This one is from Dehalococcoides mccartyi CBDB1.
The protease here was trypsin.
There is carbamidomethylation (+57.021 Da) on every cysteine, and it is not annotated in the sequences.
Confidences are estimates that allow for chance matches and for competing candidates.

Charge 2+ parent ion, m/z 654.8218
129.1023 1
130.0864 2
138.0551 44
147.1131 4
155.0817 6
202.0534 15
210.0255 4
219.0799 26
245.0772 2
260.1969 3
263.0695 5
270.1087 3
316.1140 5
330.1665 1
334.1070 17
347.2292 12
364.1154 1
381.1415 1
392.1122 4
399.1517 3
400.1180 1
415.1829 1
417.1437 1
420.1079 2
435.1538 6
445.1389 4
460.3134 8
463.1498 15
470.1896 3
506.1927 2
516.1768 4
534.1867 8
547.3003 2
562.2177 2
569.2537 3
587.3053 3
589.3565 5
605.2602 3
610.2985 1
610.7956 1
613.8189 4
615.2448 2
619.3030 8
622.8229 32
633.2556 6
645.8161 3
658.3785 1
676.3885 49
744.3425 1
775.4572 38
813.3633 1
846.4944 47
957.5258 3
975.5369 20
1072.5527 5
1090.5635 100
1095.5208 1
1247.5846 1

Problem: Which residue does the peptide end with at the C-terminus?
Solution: The residue is lysine (K).

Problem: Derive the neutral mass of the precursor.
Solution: Neutral mass = 2 × (m/z − 1.00728) = 1307.629 Da.

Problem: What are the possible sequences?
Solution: AM[+15.9949]DEAVSELSLK (0.99)

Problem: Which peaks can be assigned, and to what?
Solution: y10 at 1090.5635; y6 at 676.3885; y8 at 846.4944; y7 at 775.4572; precursor-CH4SO^2 at 622.8229; b2 at 219.0799; y9 at 975.5369; b3 at 334.1070; b4 at 463.1498; y3 at 347.2292; b5 at 534.1867; y11^2 at 619.3030; y4 at 460.3134; b2-CH4SO at 155.0817; a4 at 435.1538; b6 at 633.2556; y10-H2O at 1072.5527; y5 at 589.3565; int DEA at 316.1140; int M[+15.9949]D at 263.0695; b5-H2O at 516.1768; y1 at 147.1131; int M[+15.9949]DE at 392.1122; b4-H2O at 445.1389; b3-CH4SO at 270.1087; b4-CH4SO at 399.1517; y2 at 260.1969; y9-H2O at 957.5258; b5-CH4SO at 470.1896; precursor-H2O^2 at 645.8161; b6-CH4SO at 569.2537; a6 at 605.2602; y11-CH4SO^2 at 587.3053; a5 at 506.1927; b6-H2O at 615.2448; y1-NH3 at 130.0864; int DE at 245.0772; int DEAV at 415.1829; y11-NH3^2 at 610.7956; y11-H2O^2 at 610.2985; y6-H2O at 658.3785; y1-H2O at 129.1023; int SEL at 330.1665

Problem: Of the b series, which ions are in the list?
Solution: b2, b3, b4, b5 and b6.

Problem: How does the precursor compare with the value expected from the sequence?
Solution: Theory gives m/z 654.8212; the error is then +0.9 ppm.

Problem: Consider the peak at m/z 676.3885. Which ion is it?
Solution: It is y6 at m/z 676.3885: the last 6 residues (SELSLK), charge 1+.

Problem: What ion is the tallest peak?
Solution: m/z 1090.5635: y10, the last 10 residues (DEAVSELSLK), charge 1+.